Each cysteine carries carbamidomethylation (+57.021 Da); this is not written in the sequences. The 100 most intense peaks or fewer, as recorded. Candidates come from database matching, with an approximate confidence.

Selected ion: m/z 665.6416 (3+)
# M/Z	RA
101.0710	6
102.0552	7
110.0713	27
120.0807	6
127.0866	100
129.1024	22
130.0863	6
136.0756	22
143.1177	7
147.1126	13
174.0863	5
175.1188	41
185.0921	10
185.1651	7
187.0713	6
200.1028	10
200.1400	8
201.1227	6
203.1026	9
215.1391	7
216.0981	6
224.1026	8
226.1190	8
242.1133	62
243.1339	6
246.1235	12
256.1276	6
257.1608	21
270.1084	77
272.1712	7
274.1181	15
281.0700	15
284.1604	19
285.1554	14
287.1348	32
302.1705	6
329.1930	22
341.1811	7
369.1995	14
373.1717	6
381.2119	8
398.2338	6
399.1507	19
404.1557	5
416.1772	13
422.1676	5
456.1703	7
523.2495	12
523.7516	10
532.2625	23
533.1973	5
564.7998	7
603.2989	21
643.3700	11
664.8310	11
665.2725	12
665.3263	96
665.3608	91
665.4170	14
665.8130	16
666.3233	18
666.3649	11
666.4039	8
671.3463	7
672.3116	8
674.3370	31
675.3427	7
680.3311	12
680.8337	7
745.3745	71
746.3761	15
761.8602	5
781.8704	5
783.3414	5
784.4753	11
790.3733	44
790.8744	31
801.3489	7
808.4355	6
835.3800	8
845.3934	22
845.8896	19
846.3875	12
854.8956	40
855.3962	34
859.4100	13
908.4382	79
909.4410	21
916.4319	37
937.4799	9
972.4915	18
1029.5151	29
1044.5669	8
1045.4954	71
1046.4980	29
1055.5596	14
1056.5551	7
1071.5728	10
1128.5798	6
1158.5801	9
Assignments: 102.0552 [Imm-E], 110.0713 [Imm-H], 136.0756 [Imm-Y], 175.1188 [y(1)+], 187.0713 [internal-EG], 201.1227 [internal-SI], 270.1084 [b(2)-NH3+], 287.1348 [b(2)+], 369.1995 [y(3)+], 399.1507 [b(3)-NH3+], 416.1772 [b(3)+], 422.1676 [internal-GYNS], 456.1703 [b(4)-NH3+], 523.2495 [y(9)++], 523.7516 [y(9)++ 13C], 532.2625 [y(4)+], 603.2989 [y(5)+], 674.3370 [y(6)+], 675.3427 [y(6)+ 13C], 680.3311 [y(12)++], 680.8337 [y(12)++ 13C], 745.3745 [y(7)+], 746.3761 [y(7)+ 13C], 761.8602 [y(13)++], 790.3733 [y(14)++], 790.8744 [y(14)++ 13C], 854.8956 [y(15)++], 855.3962 [y(15)++ 13C], 908.4382 [y(8)+], 909.4410 [y(8)+ 13C], 1045.4954 [y(9)+], 1046.4980 [y(9)+ 13C], 1158.5801 [y(10)+]
Best match: [Carbamyl]-DKEGYNSIHYAAAYGHR [very strong, 99%]
Molecular formula: C87H123N27O28; Precursor mass error: -0.1 ppm; Matched intensity: 45%; Bonds covered: 13 of 16; From protein: Serine/threonine-protein phosphatase 6 regulatory ankyrin repeat subunit B (ANKRD44, Q8N8A2); Organism: Homo sapiens

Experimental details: The sample material stems from Homo sapiens. Recorded for this sample: clinical group: histologically normal; time: adult; material: CD4+ T cells; extract: SDS-PAGE gel protein fractionation; method: gel fractionation, LTQ Orbitrap Velos; fraction: 34. Digestion was done with trypsin. Fragmentation by HCD.